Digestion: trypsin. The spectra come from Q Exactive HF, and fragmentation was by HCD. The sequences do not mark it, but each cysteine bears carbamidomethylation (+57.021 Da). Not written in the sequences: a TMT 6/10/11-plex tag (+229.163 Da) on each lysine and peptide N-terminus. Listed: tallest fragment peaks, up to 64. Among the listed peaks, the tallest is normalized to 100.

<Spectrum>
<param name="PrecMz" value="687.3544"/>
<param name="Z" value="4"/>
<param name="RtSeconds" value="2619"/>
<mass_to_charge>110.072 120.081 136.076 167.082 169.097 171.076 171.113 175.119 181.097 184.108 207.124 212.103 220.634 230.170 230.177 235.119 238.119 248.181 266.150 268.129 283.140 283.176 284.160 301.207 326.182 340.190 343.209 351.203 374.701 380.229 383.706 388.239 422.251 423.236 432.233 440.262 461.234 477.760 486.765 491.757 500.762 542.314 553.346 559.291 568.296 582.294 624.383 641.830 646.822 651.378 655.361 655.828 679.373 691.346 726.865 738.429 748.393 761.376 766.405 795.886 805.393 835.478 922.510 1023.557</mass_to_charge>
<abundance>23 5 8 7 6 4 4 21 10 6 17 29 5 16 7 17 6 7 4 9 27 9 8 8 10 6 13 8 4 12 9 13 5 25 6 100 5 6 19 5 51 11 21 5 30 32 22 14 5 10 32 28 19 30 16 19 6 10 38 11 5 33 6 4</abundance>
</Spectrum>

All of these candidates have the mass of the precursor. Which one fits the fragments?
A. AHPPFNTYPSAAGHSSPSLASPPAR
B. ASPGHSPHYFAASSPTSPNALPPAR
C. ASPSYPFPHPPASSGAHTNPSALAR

B, that is, ASPGHSPHYFAASSPTSPNALPPAR. Matched ions (b and y): 5 for A, 24 for B and 4 for C.

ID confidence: 99%
Ion assignments: 440.262 (y4), 500.762 (b8^2+), 766.405 (b6), 835.478 (y8), 582.294 (b9^2+), 691.346 (b11^2+), 212.103 (PN internal), 655.828 (b10^2+), 283.140 (PNA internal), 423.236 (y4-NH3), 110.072 (imm. H), 624.383 (y6), 175.119 (y1), 553.346 (y5), 679.373 (b5), 738.429 (y7), 207.124 (PH-CO internal), 235.119 (PH internal), 726.865 (b12^2+), 230.170 (cleaved tag), 388.239 (b2), 343.209 (y3), 542.314 (b4), 761.376 (b13-H2O^2+), 326.182 (y3-NH3), 651.378 (a5), 383.706 (b6^2+), 136.076 (imm. Y), 301.207 (b1), 184.108 (PN-CO internal), 340.190 (b5^2+), 922.510 (y9), 748.393 (b6-H2O), 432.233 (b7^2+), 169.097 (PA internal), 422.251 (y4-H2O), 120.081 (imm. F), 220.634 (y4^2+), 646.822 (b10-H2O^2+), 461.234 (b11^3+), 491.757 (b8-H2O^2+), 266.150 (PPA internal), 1023.557 (y10), 374.701 (b6-H2O^2+)